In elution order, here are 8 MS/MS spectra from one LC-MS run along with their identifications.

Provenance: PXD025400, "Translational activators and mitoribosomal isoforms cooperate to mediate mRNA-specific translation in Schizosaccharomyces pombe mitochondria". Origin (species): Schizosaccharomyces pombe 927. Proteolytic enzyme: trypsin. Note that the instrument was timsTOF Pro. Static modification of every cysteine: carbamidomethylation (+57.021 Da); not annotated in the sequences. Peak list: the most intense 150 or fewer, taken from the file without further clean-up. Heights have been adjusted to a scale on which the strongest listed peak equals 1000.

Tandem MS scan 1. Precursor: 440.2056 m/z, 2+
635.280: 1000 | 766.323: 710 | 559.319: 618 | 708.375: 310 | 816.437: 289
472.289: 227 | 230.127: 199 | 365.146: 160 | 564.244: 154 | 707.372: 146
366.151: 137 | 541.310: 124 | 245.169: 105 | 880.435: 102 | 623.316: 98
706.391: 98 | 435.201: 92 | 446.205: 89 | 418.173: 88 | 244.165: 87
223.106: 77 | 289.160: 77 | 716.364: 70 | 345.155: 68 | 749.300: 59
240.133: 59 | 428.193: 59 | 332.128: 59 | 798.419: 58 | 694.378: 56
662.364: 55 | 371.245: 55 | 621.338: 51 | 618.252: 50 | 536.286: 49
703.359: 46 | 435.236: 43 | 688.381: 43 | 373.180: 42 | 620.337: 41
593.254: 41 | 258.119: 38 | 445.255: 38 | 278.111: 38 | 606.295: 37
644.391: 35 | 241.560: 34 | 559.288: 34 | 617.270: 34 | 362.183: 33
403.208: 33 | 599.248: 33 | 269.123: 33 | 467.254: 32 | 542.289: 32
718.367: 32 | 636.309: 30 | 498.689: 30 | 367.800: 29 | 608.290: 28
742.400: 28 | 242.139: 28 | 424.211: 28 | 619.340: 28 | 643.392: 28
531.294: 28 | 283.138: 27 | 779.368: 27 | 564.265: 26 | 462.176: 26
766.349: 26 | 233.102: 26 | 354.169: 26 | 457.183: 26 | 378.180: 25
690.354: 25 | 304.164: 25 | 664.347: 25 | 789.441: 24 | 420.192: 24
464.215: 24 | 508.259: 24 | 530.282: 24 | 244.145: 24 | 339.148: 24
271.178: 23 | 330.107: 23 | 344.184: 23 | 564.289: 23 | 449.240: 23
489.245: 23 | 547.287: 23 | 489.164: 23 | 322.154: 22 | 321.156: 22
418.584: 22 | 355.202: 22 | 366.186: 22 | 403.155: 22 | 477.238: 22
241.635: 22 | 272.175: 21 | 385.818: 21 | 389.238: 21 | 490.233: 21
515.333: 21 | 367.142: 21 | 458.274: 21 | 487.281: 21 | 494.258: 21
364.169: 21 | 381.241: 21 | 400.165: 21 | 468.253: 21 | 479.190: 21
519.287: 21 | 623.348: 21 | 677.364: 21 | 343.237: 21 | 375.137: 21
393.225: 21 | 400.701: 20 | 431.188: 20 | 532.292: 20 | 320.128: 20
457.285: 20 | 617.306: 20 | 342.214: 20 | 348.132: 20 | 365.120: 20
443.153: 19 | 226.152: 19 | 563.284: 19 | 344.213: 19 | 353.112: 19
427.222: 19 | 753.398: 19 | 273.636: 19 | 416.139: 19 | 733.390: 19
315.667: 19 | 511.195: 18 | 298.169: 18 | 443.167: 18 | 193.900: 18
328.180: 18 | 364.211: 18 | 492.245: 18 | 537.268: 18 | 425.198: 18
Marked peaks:
304.164	y2
332.128	int. MAE
418.173	y3-NH3
435.201	y3
564.244	y4
617.270	y5-H2O
618.252	y5-NH3
635.280	y5
749.300	y6-NH3
766.323	y6
ID: IMAEMER
Match confidence: near certain

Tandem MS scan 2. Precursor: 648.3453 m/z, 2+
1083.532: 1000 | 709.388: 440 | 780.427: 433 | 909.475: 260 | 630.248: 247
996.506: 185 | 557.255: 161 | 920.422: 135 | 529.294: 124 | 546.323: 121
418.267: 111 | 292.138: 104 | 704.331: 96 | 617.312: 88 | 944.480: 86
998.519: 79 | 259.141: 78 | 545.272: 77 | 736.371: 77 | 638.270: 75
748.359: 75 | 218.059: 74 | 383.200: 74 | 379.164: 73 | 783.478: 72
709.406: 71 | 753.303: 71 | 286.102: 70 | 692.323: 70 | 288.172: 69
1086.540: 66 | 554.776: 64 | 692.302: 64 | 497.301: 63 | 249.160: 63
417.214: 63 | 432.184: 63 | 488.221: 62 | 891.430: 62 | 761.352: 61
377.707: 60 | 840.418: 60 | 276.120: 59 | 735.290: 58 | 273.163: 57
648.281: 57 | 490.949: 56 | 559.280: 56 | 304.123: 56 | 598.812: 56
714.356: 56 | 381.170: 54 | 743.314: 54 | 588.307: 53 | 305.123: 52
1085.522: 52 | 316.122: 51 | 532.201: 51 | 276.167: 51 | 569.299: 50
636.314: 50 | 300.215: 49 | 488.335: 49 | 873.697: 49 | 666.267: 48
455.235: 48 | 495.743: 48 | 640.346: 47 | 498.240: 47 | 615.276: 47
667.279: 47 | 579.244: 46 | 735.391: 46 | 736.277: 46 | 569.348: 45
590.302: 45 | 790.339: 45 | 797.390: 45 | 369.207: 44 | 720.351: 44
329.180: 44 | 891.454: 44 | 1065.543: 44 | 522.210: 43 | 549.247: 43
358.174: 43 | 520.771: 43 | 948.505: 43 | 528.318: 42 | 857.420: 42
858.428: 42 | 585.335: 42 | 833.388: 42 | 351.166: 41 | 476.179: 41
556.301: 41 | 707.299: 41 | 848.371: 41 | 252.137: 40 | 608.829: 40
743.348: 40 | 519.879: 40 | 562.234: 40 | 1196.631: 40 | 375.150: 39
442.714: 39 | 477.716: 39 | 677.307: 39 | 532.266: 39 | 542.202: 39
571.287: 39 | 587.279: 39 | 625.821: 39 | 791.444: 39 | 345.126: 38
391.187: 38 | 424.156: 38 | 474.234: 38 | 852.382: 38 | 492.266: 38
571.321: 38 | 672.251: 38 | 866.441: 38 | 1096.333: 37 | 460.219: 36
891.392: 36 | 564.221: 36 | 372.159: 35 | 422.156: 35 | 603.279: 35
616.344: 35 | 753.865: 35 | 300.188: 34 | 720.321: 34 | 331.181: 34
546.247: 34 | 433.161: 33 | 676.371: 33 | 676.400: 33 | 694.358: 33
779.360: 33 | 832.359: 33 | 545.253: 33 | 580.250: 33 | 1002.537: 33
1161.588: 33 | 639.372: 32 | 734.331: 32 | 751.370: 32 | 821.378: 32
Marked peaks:
329.180	int. QSL
375.150	int. SSEA
379.164	int. YQS
418.267	y4
455.235	y8++
528.318	y5-H2O
529.294	y5-NH3
546.323	y5
569.299	b6-H2O
590.302	y11-NH3++
598.812	y11++
709.388	y6
780.427	y7
891.454	y8-H2O
909.475	y8
996.506	y9
1083.532	y10
ID: VISSEAYQSLAK
Match confidence: near certain

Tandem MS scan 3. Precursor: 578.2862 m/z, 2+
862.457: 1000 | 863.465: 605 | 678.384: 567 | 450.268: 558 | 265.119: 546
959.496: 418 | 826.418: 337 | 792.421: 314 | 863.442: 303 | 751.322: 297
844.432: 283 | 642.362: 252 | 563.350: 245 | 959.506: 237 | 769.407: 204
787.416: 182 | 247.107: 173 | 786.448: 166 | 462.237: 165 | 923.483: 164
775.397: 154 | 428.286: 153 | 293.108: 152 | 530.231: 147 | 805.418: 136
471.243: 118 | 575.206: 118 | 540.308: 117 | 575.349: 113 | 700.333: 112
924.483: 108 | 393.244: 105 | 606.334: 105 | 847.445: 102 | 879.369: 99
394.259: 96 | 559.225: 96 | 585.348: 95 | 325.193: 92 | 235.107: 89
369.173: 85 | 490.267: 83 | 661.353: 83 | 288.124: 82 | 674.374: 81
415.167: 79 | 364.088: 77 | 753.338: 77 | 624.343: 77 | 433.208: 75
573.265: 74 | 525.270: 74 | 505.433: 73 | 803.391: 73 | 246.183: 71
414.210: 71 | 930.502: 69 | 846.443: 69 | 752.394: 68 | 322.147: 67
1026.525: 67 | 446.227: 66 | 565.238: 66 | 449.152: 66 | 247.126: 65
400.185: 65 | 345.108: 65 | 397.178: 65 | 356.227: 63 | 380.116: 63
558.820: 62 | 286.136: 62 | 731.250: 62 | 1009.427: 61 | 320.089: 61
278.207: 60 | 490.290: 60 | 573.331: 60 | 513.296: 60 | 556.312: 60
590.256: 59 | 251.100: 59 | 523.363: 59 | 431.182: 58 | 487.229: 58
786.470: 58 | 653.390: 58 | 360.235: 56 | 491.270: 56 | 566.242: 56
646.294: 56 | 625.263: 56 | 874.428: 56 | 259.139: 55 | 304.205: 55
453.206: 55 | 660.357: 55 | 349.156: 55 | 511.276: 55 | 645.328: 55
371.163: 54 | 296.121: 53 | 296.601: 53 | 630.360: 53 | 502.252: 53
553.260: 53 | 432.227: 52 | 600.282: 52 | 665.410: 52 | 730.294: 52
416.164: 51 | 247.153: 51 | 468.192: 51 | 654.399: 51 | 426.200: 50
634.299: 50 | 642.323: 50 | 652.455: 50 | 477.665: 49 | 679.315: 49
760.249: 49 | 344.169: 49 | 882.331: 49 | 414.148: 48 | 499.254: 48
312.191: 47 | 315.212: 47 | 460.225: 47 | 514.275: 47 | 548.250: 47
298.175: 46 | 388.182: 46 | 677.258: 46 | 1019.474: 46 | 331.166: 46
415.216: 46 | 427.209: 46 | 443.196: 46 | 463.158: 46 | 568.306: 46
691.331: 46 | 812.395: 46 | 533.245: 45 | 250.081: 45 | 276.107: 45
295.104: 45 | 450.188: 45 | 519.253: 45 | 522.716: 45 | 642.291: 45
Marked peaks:
246.183	y2
265.119	a2
286.136	int. DIG
293.108	b2
393.244	y3
432.227	y8++
433.208	int. DIGF
450.268	y4
563.350	y5
575.206	b5-H2O
660.357	y6-H2O
661.353	y6-NH3
678.384	y6
775.397	y7-NH3
792.421	y7
846.443	y8-NH3
863.442	y8
1026.525	y9
ID: EYANDIGFVK
Match confidence: near certain

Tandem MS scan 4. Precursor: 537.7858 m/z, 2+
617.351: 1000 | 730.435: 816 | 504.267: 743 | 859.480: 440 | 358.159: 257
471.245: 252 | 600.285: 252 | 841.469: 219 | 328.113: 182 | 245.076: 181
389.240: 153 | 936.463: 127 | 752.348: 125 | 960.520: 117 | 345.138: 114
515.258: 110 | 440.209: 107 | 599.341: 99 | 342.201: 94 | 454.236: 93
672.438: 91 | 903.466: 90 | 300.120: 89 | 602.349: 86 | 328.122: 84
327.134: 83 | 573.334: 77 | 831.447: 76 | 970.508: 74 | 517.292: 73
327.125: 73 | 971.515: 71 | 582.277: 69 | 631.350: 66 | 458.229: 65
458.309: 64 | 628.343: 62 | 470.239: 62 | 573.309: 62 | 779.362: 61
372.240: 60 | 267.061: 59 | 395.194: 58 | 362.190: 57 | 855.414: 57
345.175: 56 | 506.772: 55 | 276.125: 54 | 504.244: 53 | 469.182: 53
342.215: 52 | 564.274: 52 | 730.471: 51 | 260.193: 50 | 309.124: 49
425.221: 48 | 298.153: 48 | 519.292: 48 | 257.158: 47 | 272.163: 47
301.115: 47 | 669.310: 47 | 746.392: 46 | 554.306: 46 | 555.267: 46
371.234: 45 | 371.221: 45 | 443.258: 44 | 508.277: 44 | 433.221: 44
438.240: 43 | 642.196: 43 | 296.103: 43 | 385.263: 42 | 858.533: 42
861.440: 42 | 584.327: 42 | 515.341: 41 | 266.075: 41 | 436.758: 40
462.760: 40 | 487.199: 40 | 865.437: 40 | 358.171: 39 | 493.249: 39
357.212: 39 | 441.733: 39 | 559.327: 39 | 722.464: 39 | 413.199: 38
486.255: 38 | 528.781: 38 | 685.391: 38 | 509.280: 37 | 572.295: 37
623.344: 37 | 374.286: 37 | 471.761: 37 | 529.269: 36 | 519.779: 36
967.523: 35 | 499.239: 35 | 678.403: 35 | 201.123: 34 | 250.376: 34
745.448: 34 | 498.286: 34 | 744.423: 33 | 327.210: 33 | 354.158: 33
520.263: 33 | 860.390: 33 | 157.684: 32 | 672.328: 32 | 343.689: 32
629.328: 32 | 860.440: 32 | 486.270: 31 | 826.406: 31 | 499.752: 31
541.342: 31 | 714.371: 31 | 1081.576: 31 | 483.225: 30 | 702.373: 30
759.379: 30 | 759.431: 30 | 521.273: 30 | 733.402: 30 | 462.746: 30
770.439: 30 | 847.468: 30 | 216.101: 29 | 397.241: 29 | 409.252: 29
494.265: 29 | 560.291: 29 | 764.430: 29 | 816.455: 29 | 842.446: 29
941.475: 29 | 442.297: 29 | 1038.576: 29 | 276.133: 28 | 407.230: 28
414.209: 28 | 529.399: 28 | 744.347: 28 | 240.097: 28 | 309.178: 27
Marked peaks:
216.101	b2
245.076	int. DE
260.193	y2
309.178	y5++
327.134	b3-H2O
328.113	b3-NH3
342.201	int. ILD
345.138	b3
357.212	y6-NH3++
358.159	int. LDE
371.234	y3-H2O
389.240	y3
440.209	b4-H2O
458.229	b4
471.245	int. EILD
471.761	y8-H2O++
486.255	y4-H2O
504.267	y4
528.781	parent-H2O++
529.269	parent-NH3++
599.341	y5-H2O
617.351	y5
669.310	b6-NH3
730.435	y6
841.469	y7-H2O
842.446	y7-NH3
859.480	y7
960.520	y8
ID: NTEILDEIK
Match confidence: near certain

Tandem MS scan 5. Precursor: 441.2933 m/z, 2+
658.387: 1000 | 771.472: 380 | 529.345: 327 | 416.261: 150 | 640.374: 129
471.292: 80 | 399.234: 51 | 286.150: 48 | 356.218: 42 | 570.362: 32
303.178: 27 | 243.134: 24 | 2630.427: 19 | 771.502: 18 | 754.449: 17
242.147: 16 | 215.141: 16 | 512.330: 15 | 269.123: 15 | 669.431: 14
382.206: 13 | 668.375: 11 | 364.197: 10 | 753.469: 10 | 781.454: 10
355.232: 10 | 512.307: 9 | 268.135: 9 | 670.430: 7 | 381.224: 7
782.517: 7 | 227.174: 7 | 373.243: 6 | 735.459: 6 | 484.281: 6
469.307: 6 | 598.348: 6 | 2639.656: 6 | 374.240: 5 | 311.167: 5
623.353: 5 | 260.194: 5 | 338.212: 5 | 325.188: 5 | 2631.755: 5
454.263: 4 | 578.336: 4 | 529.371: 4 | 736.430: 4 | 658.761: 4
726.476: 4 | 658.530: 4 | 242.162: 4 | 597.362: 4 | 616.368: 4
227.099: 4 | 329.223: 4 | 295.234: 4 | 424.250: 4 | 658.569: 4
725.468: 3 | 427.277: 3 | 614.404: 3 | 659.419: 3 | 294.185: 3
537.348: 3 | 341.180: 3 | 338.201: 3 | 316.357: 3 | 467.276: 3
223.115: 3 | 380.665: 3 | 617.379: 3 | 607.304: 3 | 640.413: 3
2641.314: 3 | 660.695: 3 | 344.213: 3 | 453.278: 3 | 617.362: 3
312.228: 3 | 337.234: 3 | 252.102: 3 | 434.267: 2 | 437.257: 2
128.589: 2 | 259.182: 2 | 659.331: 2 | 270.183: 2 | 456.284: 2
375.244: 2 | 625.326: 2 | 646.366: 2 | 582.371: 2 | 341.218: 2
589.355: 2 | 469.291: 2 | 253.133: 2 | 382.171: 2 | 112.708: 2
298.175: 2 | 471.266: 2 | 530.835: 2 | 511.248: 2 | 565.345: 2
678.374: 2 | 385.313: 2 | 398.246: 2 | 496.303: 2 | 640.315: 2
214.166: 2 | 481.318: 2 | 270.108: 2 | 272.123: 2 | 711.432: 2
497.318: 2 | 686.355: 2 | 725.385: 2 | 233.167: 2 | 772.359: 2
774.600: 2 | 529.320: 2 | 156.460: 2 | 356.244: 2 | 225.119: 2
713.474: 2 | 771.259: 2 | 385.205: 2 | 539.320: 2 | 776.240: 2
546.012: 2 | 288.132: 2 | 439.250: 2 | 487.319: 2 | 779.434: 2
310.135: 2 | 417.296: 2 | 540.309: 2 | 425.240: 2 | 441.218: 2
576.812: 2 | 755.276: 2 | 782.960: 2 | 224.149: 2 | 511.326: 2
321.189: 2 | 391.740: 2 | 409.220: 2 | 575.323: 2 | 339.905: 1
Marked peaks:
260.194	y2
312.228	b3
374.240	y3
375.244	y3 M+1
454.263	y4-NH3
471.292	y4
570.362	y5
669.431	y6
670.430	y6 M+1
782.517	y7
ID: VLVVPNIK
Match confidence: very likely

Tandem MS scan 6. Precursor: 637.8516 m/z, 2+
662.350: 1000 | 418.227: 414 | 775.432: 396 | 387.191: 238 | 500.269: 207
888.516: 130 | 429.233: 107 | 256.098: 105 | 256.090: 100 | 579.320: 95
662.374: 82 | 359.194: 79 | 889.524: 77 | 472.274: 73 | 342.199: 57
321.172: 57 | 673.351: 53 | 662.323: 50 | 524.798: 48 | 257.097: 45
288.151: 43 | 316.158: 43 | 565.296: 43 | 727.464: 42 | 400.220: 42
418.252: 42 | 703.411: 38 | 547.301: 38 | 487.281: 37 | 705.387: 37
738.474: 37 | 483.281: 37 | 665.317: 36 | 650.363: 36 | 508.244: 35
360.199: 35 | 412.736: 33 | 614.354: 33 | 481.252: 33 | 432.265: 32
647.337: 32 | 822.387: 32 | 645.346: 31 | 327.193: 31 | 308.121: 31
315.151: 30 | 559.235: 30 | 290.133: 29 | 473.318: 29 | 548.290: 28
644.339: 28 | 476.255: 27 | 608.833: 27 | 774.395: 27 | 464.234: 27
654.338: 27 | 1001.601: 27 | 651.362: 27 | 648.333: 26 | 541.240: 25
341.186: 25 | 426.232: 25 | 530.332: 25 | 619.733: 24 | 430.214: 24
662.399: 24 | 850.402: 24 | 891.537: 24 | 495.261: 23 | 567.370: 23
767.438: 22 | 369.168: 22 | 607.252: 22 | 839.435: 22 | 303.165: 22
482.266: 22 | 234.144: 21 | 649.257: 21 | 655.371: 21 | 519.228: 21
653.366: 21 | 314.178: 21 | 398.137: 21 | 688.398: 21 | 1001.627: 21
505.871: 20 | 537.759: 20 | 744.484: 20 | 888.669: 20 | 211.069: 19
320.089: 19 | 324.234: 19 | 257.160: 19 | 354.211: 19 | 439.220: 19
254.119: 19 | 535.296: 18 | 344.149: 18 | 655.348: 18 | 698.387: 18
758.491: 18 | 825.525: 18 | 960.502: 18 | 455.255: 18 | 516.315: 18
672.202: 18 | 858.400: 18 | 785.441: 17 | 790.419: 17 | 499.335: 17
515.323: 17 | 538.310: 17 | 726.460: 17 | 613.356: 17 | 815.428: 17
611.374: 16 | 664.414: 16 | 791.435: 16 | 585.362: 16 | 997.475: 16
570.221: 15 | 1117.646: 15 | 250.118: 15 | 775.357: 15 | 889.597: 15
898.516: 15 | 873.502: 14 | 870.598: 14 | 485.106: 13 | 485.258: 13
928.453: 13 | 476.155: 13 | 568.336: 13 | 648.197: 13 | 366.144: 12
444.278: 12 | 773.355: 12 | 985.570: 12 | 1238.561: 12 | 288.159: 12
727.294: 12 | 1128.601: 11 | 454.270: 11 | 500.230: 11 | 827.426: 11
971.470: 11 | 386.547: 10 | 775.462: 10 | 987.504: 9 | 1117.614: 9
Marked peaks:
234.144	y2
256.090	b3-H2O
303.165	y3-H2O
321.172	y3
342.199	int. DIL
359.194	a4
360.199	a4 M+1
387.191	b4
400.220	y4-H2O
418.227	y4
429.233	int. SDIL
472.274	a5
500.269	b5
565.296	y5
585.362	a6
613.356	b6
644.339	y6-H2O
662.350	y6
775.432	y7
888.516	y8
889.524	y8 M+1
1001.601	y9
1128.601	b11
ID: ASDILIPFPSSK
Match confidence: near certain

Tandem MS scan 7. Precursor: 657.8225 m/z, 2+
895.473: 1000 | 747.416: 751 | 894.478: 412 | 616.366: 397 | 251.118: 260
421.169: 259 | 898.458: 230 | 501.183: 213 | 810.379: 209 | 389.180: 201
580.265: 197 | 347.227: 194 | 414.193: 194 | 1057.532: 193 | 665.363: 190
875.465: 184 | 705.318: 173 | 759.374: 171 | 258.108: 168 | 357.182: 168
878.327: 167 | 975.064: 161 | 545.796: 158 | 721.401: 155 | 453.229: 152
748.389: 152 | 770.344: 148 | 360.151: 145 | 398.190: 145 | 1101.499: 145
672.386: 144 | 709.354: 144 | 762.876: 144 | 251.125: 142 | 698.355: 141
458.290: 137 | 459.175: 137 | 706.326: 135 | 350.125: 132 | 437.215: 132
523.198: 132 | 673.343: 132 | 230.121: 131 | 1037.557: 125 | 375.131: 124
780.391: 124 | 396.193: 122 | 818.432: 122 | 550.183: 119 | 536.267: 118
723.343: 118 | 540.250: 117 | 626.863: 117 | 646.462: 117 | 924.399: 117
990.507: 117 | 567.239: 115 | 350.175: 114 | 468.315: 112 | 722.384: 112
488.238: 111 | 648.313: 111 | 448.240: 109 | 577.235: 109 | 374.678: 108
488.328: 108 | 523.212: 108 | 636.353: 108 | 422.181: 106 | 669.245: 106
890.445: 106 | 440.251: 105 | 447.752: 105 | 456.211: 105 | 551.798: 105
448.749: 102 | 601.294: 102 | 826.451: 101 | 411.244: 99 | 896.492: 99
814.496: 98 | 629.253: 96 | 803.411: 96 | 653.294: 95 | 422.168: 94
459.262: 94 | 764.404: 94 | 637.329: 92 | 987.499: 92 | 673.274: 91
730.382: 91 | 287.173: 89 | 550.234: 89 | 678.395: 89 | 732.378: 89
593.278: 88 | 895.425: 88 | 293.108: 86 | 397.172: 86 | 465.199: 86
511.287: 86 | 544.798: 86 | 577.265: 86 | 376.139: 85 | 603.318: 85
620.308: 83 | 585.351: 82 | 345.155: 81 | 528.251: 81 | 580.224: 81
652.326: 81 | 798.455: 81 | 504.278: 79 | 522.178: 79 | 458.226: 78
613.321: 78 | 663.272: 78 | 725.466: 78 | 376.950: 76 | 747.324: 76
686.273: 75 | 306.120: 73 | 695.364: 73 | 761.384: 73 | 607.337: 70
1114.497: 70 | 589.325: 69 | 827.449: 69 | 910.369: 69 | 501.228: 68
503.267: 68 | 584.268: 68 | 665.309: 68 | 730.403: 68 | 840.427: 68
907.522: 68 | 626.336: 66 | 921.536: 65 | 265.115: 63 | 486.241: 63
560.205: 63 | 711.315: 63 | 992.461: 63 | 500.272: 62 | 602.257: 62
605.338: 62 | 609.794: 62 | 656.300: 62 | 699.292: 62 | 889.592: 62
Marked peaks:
258.108	b3
421.169	b4
422.168	b4 M+1
550.234	b5-H2O
616.366	y5
699.292	b6
730.382	y6-NH3
747.416	y6
894.478	y7
1057.532	y8
ID: AGEYFMENLIK
Match confidence: very likely

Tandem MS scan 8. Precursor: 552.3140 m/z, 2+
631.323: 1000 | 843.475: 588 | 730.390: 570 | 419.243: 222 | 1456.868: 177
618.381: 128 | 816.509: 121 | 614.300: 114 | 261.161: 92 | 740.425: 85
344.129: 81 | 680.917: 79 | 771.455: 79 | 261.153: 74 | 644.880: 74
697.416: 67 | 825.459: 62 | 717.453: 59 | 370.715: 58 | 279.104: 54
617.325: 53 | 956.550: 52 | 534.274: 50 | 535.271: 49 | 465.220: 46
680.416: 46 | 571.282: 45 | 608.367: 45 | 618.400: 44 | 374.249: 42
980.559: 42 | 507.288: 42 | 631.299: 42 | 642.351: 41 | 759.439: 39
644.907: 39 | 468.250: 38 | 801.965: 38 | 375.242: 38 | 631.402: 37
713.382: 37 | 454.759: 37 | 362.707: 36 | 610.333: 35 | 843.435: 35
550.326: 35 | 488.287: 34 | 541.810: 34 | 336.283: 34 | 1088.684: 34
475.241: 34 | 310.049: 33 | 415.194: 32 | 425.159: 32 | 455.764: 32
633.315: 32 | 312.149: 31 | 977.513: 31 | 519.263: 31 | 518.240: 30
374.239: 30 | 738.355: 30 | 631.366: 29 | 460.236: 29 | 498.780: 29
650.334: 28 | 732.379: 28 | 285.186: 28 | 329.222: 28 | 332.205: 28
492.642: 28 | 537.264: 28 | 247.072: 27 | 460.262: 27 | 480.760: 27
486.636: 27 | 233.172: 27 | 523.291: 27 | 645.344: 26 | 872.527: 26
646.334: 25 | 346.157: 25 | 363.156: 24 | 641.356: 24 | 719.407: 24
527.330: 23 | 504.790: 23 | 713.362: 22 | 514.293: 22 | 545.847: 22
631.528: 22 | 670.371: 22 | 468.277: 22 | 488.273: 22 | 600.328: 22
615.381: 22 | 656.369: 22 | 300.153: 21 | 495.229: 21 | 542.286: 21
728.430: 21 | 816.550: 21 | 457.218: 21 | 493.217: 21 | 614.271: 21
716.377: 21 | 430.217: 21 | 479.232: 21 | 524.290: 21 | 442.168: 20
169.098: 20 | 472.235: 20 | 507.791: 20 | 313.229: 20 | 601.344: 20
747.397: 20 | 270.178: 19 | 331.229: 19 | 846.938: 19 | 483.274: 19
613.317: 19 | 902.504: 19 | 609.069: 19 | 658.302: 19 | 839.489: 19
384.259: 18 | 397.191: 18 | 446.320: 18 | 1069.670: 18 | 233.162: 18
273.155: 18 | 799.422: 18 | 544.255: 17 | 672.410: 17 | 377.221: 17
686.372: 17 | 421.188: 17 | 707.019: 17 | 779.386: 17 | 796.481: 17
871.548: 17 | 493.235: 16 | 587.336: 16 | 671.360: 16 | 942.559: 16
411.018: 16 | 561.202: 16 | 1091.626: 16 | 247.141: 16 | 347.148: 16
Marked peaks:
233.162	a2
261.161	b2
344.129	int. PDM
374.239	b3
419.243	y3
534.274	y4
613.317	y5-H2O
614.300	y5-NH3
631.323	y5
713.362	y6-NH3
730.390	y6
825.459	y7-H2O
843.475	y7
956.550	y8
ID: FLIVPDMLR
Match confidence: near certain